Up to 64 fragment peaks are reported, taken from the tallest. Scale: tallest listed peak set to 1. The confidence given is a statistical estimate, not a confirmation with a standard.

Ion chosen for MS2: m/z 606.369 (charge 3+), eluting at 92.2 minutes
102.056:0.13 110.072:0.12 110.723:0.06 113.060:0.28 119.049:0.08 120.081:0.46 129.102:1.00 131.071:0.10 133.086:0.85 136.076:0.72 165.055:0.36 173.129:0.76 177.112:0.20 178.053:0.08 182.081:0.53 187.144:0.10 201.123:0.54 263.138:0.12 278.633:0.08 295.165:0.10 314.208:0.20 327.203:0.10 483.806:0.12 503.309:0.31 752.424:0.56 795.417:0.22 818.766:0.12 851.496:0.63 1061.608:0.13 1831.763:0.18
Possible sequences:
  SLLLKNSPLVSRLTLY [90%]
Elemental formula: C84H145N21O23 | Backbone bonds with an ion: 6 of 15 | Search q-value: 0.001 | Protein match: Malate dehydrogenase, mitochondrial (Mdh2, P08249) | Protein positions: 41-56
Assignments:
m/z 136.076: imm(Y)
m/z 173.129: a2
m/z 182.081: y1
m/z 201.123: b2
m/z 295.165: y2
m/z 314.208: b3
m/z 483.806: b9^2+
m/z 752.424: y6
m/z 851.496: y7

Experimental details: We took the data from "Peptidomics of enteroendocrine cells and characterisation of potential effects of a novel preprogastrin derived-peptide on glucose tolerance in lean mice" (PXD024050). The sample analysed here came from Mus musculus. The peptides were measured without protease digestion. The peptides were measured on Q Exactive.